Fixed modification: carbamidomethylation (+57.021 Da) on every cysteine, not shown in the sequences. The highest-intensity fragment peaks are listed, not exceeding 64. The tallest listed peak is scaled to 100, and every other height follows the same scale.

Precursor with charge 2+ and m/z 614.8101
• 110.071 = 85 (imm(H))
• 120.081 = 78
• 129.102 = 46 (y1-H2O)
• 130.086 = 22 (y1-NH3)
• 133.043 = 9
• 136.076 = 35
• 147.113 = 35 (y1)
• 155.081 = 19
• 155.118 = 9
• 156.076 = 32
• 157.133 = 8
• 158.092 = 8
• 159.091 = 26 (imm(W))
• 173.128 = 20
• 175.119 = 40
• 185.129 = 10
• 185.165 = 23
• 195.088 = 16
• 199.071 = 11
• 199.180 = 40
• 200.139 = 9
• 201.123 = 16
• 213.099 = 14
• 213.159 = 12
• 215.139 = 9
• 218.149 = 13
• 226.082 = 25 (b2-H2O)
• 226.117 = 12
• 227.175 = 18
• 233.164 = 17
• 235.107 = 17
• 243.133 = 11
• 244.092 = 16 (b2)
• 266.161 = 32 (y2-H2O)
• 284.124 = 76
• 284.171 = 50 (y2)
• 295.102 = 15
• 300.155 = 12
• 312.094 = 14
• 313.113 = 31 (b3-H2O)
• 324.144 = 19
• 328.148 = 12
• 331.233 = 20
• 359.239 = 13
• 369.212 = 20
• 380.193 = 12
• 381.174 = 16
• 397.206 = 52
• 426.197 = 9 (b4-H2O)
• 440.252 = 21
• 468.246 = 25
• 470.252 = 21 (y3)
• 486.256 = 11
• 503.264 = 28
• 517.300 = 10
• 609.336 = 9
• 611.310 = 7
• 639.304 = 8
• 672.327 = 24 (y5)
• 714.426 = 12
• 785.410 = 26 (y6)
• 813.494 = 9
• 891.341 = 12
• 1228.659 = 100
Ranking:
1. ENSILAMWHK (99%)
Monoisotopic mass: 1227.6070 Da
Explained intensity: 30%
Backbone bonds with an ion: 6 of 9
Precursor neutral mass: 1227.606 Da

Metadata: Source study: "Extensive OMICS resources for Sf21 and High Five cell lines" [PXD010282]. Organisms in this study: Spodoptera frugiperda and Trichoplusia ni. Sample details: strain: Sf21; material: cells; extract: tryptic peptides, high pH reversed-phase prefractionated; method: MaxQuant Andromeda peak list, HCD FTMS. enzyme=trypsin. Fragment peaks have been charge-reduced to 1+ wherever their charge could be determined.